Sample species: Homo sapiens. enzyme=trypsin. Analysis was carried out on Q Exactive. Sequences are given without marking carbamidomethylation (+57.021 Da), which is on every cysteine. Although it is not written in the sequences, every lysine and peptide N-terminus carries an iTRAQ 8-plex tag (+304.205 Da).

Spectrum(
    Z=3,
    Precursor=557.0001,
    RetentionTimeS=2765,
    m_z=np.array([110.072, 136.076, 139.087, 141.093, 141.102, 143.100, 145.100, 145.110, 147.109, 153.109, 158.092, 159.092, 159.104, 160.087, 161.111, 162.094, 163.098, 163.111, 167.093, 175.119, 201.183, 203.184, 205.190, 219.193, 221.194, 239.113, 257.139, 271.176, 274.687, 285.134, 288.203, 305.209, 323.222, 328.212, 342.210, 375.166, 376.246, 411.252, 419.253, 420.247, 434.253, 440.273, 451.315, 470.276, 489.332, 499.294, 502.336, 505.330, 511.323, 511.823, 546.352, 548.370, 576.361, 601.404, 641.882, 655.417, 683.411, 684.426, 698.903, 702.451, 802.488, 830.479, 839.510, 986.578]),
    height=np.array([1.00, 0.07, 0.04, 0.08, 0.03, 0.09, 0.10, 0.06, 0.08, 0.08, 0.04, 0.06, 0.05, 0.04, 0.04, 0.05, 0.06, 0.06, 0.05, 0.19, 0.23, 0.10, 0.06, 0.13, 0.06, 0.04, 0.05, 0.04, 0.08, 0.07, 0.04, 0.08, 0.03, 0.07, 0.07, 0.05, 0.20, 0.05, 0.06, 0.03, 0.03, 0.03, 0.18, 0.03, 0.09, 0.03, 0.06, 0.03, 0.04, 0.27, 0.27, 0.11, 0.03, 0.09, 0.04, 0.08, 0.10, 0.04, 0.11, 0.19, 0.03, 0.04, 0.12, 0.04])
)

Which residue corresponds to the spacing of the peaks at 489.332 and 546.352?
Gap: 57.020 | Match: glycine (G) | Residue mass: 57.021

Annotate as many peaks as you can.
110.072 → immonium H
158.092 → y1-NH3
175.119 → y1
239.113 → HT internal
257.139 → HF-CO internal
271.176 → y2-NH3
285.134 → HF internal
288.203 → y2
342.210 → b4(2+)
376.246 → b1
411.252 → y7-H2O(2+)
489.332 → b2
502.336 → y4
546.352 → b3
601.404 → y5
655.417 → a4
683.411 → b4
702.451 → y6
802.488 → a5
830.479 → b5
839.510 → y7
986.578 → y8

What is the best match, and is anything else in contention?
1. ALGHFHTVTLLR, probability 99%

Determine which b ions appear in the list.
b1, b2, b3, b4 and b5.

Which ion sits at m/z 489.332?
The annotation at m/z 489.332 is b2, which stands for the first 2 residues (AL), charge 1+.

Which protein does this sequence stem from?
Basement membrane-specific heparan sulfate proteoglycan core protein (HSPG2, P98160), residues 3753 to 3764.

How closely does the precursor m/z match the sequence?
The mass error is +0.4 ppm, as the calculated m/z is 556.9999.